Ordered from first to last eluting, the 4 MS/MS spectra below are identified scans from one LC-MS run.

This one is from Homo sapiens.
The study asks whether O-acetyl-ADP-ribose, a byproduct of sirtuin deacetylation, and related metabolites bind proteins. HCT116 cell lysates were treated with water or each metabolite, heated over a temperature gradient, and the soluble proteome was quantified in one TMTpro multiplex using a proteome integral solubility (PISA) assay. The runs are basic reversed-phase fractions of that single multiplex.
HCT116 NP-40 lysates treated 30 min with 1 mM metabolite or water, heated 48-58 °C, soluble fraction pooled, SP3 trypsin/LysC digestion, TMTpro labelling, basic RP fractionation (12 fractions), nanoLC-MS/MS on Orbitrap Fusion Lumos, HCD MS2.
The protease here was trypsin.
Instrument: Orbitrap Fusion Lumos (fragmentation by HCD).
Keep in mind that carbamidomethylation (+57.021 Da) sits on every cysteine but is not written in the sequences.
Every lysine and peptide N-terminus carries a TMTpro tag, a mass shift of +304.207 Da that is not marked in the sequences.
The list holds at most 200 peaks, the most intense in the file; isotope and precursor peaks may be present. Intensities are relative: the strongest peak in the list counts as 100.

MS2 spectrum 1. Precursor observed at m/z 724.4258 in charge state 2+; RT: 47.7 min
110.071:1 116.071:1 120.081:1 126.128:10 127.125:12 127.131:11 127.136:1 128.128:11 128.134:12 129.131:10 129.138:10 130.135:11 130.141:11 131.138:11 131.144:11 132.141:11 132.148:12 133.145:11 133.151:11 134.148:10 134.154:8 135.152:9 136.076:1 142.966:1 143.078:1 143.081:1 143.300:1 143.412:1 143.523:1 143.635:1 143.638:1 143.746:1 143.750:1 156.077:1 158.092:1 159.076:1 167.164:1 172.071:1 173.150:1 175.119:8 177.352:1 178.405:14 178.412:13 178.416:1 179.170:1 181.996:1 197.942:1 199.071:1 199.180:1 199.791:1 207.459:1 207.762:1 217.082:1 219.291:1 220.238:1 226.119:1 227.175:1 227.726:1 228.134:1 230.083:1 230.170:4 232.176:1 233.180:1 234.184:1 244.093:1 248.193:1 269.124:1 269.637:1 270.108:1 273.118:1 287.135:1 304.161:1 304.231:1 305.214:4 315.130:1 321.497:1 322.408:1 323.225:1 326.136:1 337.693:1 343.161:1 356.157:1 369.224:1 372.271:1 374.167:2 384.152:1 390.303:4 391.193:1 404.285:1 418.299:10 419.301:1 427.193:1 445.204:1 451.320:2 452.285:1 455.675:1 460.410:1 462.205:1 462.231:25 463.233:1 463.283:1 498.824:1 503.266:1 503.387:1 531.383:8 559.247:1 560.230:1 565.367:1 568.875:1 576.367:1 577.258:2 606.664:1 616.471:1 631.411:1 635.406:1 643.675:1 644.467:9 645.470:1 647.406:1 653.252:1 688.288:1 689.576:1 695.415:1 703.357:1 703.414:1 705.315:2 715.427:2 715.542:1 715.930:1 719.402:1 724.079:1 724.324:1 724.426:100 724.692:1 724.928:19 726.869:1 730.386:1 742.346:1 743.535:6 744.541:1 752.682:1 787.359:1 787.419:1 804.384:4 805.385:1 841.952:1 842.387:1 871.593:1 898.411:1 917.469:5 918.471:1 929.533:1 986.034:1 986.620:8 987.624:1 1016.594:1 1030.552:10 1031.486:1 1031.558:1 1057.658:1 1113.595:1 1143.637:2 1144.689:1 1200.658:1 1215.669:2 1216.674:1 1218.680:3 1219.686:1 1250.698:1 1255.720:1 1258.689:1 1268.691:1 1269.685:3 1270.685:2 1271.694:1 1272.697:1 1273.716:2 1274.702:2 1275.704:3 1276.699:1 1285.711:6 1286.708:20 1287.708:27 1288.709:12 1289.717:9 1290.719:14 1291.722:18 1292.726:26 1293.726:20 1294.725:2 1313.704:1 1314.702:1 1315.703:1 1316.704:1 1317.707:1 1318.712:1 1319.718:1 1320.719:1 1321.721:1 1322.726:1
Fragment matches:
- y1, 175.119
- y2, 304.161
- y3, 391.193
- y4, 462.231
- y5, 577.258
- y6, 705.315
- y7, 804.384
- y8, 917.469
- y9, 1030.552
- b1, 418.299
- b2, 531.383
- b3, 644.467
- b4, 743.535
- b5, 871.593
- b6, 986.620
- b7, 1057.658
- b8, 1144.689
- y1-NH3, 158.092
- y2-NH3, 287.135
- y3-NH3, 374.167
- y4-NH3, 445.204
- y5-H2O, 559.247
- y5-NH3, 560.230
- y6-NH3, 688.288
- y7-NH3, 787.359
- b9-H2O, 1255.720
- a1, 390.303
- a2, 503.387
- a3, 616.471
- a4, 715.542
- prec-H2O 2+, 715.427
- prec 2+, 724.426
- int(QDA), 315.130
- int(VQD), 343.161
- intact tag, 305.214
- tag reporter, 126.128
- tag reporter, 127.125
- tag reporter, 127.131
- tag reporter, 127.136
- tag reporter, 128.128
- tag reporter, 128.134
- tag reporter, 129.131
- tag reporter, 129.138
- tag reporter, 130.135
- tag reporter, 130.141
- tag reporter, 131.138
- tag reporter, 131.144
- tag reporter, 132.141
- tag reporter, 132.148
- tag reporter, 133.145
- tag reporter, 133.151
- tag reporter, 134.148
- tag reporter, 134.154
- tag reporter, 135.152
- b1 iso1, 419.301
- y4 iso1, 463.233
- b3 iso1, 645.470
- prec-H2O 2+ iso1, 715.930
- prec 2+ iso1, 724.928
- b4 iso1, 744.541
- y7 iso1, 805.385
- y8 iso1, 918.471
- b6 iso1, 987.624
- y9 iso1, 1031.558
Call: LLIVQDASER
How sure: very strong
Modified residues: only the fixed ones
Monoisotopic mass: 1446.8367 Da
Backbone bonds with an ion: 9 of 9
Measured neutral mass: 1446.837 Da

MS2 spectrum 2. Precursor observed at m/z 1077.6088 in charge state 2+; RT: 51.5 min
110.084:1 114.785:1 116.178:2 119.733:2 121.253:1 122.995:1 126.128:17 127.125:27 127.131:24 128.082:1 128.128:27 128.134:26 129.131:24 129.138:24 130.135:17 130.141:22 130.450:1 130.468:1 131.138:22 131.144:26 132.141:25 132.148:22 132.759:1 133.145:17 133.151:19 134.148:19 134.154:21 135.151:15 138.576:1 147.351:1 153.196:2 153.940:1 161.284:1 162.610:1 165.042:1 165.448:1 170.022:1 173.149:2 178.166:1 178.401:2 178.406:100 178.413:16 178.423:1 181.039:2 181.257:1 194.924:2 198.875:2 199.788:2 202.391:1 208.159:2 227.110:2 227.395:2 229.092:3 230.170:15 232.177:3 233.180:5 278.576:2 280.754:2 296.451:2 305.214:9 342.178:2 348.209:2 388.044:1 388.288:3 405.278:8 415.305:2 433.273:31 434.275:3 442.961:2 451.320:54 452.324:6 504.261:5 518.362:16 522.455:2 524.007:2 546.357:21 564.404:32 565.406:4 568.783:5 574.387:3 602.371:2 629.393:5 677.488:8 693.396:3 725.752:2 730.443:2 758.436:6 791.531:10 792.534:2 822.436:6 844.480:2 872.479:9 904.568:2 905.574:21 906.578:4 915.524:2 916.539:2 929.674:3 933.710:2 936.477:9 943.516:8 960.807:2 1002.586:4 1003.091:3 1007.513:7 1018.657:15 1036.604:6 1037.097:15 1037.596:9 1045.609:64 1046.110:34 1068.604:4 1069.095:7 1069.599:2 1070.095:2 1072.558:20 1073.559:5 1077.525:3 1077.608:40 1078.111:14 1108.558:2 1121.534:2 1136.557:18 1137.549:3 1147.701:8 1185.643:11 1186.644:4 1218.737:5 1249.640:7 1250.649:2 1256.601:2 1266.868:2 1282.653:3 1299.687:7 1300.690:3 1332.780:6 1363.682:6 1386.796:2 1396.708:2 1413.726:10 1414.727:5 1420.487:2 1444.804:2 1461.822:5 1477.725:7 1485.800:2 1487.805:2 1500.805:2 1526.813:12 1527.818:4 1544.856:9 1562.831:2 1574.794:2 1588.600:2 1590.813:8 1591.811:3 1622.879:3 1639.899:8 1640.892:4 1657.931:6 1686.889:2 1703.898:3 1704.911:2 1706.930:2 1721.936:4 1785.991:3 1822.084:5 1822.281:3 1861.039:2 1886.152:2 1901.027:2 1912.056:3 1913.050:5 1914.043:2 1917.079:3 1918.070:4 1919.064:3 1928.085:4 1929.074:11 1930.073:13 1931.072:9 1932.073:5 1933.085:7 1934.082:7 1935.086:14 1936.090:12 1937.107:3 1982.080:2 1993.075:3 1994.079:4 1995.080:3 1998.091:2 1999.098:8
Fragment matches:
- y1, 451.320
- y2, 564.404
- y3, 677.488
- y4, 791.531
- y5, 905.574
- y6, 1018.657
- y7, 1147.701
- y8, 1218.737
- y9, 1332.780
- y10, 1461.822
- y12, 1721.936
- b1, 433.273
- b2, 546.357
- b3, 693.396
- b4, 822.436
- b5, 936.477
- b6, 1007.513
- b7, 1136.557
- b8, 1249.640
- b9, 1363.682
- b10, 1477.725
- b11, 1590.813
- b12, 1703.898
- y10-NH3, 1444.804
- y11-CH4SO, 1544.856
- b3-CH4SO, 629.393
- b4-CH4SO, 758.436
- b5-CH4SO, 872.479
- b6-CH4SO, 943.516
- b7-CH4SO, 1072.558
- b8-CH4SO, 1185.643
- b9-CH4SO, 1299.687
- b10-CH4SO, 1413.726
- b11-CH4SO, 1526.813
- b12-CH4SO, 1639.899
- a1, 405.278
- a2, 518.362
- a7, 1108.558
- prec-CH4SO 2+, 1045.609
- prec-H2O 2+, 1068.604
- prec-NH3 2+, 1069.095
- prec 2+, 1077.608
- int(INN), 342.178
- intact tag, 305.214
- tag reporter, 126.128
- tag reporter, 127.125
- tag reporter, 127.131
- tag reporter, 128.128
- tag reporter, 128.134
- tag reporter, 129.131
- tag reporter, 129.138
- tag reporter, 130.135
- tag reporter, 130.141
- tag reporter, 131.138
- tag reporter, 131.144
- tag reporter, 132.141
- tag reporter, 132.148
- tag reporter, 133.145
- tag reporter, 133.151
- tag reporter, 134.148
- tag reporter, 134.154
- tag reporter, 135.151
- b1 iso1, 434.275
- y1 iso1, 452.324
- y2 iso1, 565.406
- y4 iso1, 792.534
- y5 iso1, 906.578
- prec-CH4SO 2+ iso1, 1046.110
- prec-NH3 2+ iso1, 1069.599
- prec-NH3 2+ iso2, 1070.095
- b7-CH4SO iso1, 1073.559
- prec 2+ iso1, 1078.111
- b8-CH4SO iso1, 1186.644
- b8 iso1, 1250.649
- b9-CH4SO iso1, 1300.690
- b10-CH4SO iso1, 1414.727
- b11-CH4SO iso1, 1527.818
- b11 iso1, 1591.811
- b12-CH4SO iso1, 1640.892
- b12 iso1, 1704.911
Call: QIM[Oxidation]ENAEINNIIK
How sure: very strong
Modified residues: oxidation on M3
Monoisotopic mass: 2153.2011 Da
Backbone bonds with an ion: 12 of 12
Measured neutral mass: 2153.203 Da

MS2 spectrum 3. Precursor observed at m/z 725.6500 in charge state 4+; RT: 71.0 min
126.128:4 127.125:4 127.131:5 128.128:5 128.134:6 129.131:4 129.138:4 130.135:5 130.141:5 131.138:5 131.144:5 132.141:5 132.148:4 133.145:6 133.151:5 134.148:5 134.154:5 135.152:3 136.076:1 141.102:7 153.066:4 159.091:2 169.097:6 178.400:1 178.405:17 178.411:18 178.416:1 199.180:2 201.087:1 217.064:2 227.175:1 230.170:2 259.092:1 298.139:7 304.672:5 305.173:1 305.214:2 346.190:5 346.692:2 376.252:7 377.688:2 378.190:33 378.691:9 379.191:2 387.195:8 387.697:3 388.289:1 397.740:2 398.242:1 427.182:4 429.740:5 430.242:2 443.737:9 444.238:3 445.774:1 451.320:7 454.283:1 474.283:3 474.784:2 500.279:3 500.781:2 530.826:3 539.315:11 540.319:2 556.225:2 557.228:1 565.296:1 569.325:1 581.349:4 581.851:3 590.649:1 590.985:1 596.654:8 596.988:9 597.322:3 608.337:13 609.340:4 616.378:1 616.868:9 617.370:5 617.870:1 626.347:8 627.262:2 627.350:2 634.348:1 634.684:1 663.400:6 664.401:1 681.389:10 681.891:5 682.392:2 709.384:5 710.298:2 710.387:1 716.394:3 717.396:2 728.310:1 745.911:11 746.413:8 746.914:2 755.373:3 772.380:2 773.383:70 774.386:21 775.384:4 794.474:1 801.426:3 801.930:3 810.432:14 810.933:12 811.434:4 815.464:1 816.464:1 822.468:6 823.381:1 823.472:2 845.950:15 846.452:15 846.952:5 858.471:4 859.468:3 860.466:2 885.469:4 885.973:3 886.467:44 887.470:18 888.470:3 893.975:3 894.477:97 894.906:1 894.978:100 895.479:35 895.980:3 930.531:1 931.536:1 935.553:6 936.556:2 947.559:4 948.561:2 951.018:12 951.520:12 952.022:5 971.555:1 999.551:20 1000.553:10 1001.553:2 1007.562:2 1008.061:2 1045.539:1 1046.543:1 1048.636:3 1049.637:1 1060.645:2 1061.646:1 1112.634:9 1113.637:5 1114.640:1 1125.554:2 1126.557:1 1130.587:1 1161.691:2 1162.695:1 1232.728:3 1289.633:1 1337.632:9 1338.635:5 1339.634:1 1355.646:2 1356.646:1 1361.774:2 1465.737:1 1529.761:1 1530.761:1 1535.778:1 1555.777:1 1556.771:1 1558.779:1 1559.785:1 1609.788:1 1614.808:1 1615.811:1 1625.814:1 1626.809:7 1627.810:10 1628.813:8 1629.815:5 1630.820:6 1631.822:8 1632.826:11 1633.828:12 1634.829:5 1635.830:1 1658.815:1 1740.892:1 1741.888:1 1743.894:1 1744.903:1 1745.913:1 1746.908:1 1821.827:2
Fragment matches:
- y1, 451.320
- y3, 663.400
- y5 2+, 445.774
- y6, 947.559
- y6 2+, 474.283
- y7, 1060.645
- y7 2+, 530.826
- y8, 1161.691
- y8 2+, 581.349
- y9, 1232.728
- y9 2+, 616.868
- y10, 1361.774
- y10 2+, 681.389
- y11 2+, 745.911
- y12 2+, 810.432
- y13 2+, 845.950
- y14 2+, 894.477
- y14 3+, 596.654
- y15 2+, 951.018
- y15 3+, 634.348
- y16 2+, 1007.562
- b1, 376.252
- b2, 539.315
- b3, 626.347
- b4, 773.383
- b5, 886.467
- b6, 999.551
- b7, 1112.634
- y6-NH3, 930.531
- y12-H2O 2+, 801.426
- y14-H2O 2+, 885.469
- b3-H2O, 608.337
- b4-CH4SO, 709.384
- b4-H2O, 755.373
- b5-CH4SO, 822.468
- b6-CH4SO, 935.553
- b7-CH4SO, 1048.636
- a5, 858.471
- a6, 971.555
- int(PA-CO), 141.102
- int(PA), 169.097
- int(IL-CO), 199.180
- int(AE), 201.087
- int(IL), 227.175
- int(EE), 259.092
- int(PAE), 298.139
- int(PAEE), 427.182
- int(PAEEE), 556.225
- int(PAEEEA), 627.262
- imm. Y, 136.076
- intact tag, 305.214
- tag reporter, 126.128
- tag reporter, 127.125
- tag reporter, 127.131
- tag reporter, 128.128
- tag reporter, 128.134
- tag reporter, 129.131
- tag reporter, 129.138
- tag reporter, 130.135
- tag reporter, 130.141
- tag reporter, 131.138
- tag reporter, 131.144
- tag reporter, 132.141
- tag reporter, 132.148
- tag reporter, 133.145
- tag reporter, 133.151
- tag reporter, 134.148
- tag reporter, 134.154
- tag reporter, 135.152
- y6 2+ iso1, 474.784
- b2 iso1, 540.319
- int(PAEEE) iso1, 557.228
- y8 2+ iso1, 581.851
- y14 3+ iso1, 596.988
- y14 3+ iso2, 597.322
- b3-H2O iso1, 609.340
- y9 2+ iso1, 617.370
- y9 2+ iso2, 617.870
- b3 iso1, 627.350
- y15 3+ iso1, 634.684
- y3 iso1, 664.401
- y10 2+ iso1, 681.891
- y10 2+ iso2, 682.392
- b4-CH4SO iso1, 710.387
- y11 2+ iso1, 746.413
- y11 2+ iso2, 746.914
- b4 iso1, 774.386
- b4 iso2, 775.384
- y12-H2O 2+ iso1, 801.930
- y12 2+ iso1, 810.933
- y12 2+ iso2, 811.434
- b5-CH4SO iso1, 823.472
- y13 2+ iso1, 846.452
- y13 2+ iso2, 846.952
- a5 iso1, 859.468
- a5 iso2, 860.466
- y14-H2O 2+ iso1, 885.973
- b5 iso1, 887.470
- b5 iso2, 888.470
- y14 2+ iso1, 894.978
- y14 2+ iso2, 895.479
- y14 2+ iso3, 895.980
- y6-NH3 iso1, 931.536
- b6-CH4SO iso1, 936.556
- y6 iso1, 948.561
- y15 2+ iso1, 951.520
- y15 2+ iso2, 952.022
- b6 iso1, 1000.553
- b6 iso2, 1001.553
- y16 2+ iso1, 1008.061
- b7-CH4SO iso1, 1049.637
- y7 iso1, 1061.646
- b7 iso1, 1113.637
- b7 iso2, 1114.640
- y8 iso1, 1162.695
Call: AYSM[Oxidation]ILLPAEEEATLGARPDK
How sure: very strong
Modified residues: oxidation on M4
Monoisotopic mass: 2898.5658 Da
Backbone bonds with an ion: 18 of 20
Measured neutral mass: 2898.571 Da

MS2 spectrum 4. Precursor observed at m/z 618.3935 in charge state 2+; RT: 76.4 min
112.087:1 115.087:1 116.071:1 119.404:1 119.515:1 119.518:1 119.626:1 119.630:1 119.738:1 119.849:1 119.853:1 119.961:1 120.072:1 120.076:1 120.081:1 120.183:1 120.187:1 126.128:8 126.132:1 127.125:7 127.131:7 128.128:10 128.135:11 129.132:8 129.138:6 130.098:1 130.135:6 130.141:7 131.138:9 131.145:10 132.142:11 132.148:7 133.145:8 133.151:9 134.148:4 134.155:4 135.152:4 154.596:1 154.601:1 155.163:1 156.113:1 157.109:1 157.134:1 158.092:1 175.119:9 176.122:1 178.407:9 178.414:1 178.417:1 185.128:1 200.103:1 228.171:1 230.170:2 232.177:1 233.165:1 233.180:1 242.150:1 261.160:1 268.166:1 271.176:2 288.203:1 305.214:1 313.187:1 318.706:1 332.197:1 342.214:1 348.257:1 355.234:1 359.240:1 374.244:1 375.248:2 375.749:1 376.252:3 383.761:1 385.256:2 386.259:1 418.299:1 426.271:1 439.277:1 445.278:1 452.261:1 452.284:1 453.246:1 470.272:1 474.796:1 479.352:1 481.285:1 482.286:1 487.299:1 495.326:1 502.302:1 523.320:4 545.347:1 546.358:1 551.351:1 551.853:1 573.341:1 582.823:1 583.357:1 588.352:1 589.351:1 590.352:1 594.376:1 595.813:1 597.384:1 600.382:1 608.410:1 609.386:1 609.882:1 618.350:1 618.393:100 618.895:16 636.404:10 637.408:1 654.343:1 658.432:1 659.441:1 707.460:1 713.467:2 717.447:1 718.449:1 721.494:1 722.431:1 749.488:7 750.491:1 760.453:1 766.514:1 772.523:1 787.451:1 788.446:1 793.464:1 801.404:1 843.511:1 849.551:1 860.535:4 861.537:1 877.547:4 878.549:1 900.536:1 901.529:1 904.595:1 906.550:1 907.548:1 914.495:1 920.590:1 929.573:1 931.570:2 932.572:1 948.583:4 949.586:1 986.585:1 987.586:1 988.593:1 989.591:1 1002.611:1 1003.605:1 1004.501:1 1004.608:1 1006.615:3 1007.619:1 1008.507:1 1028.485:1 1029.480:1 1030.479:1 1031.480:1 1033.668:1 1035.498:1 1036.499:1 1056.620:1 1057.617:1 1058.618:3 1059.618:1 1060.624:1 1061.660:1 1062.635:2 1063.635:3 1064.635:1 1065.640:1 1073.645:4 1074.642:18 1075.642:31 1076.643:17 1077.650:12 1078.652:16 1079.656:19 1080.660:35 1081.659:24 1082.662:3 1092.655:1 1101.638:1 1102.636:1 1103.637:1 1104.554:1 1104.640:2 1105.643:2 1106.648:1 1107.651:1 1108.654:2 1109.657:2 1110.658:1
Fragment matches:
- y1, 175.119
- y2, 288.203
- y3, 359.240
- y4, 487.299
- y5, 600.382
- y6, 713.467
- y7, 860.535
- b1, 376.252
- b2, 523.320
- b3, 636.404
- b4, 749.488
- b5, 877.547
- b6, 948.583
- b7, 1061.660
- y1-H2O, 157.109
- y1-NH3, 158.092
- y2-NH3, 271.176
- y3-NH3, 342.214
- y4-NH3, 470.272
- y5-NH3, 583.357
- y7-NH3, 843.511
- a1, 348.257
- a2, 495.326
- a3, 608.410
- a4, 721.494
- a5, 849.551
- a6, 920.590
- a7, 1033.668
- prec-H2O 2+, 609.386
- prec-NH3 2+, 609.882
- prec 2+, 618.393
- int(LQA), 313.187
- int(LLQ), 355.234
- int(FLL), 374.244
- int(LLQA), 426.271
- int(FLLQ), 502.302
- imm. R-NH3, 112.087
- imm. F, 120.081
- intact tag, 305.214
- tag reporter, 126.128
- tag reporter, 126.132
- tag reporter, 127.125
- tag reporter, 127.131
- tag reporter, 128.128
- tag reporter, 128.135
- tag reporter, 129.132
- tag reporter, 129.138
- tag reporter, 130.135
- tag reporter, 130.141
- tag reporter, 131.138
- tag reporter, 131.145
- tag reporter, 132.142
- tag reporter, 132.148
- tag reporter, 133.145
- tag reporter, 133.151
- tag reporter, 134.148
- tag reporter, 134.155
- tag reporter, 135.152
- y1 iso1, 176.122
- prec 2+ iso1, 618.895
- b3 iso1, 637.408
- b4 iso1, 750.491
- y7 iso1, 861.537
- b5 iso1, 878.549
- b6 iso1, 949.586
Call: AFLLQALR
How sure: very strong
Modified residues: only the fixed ones
Monoisotopic mass: 1234.7722 Da
Backbone bonds with an ion: 7 of 7
Measured neutral mass: 1234.772 Da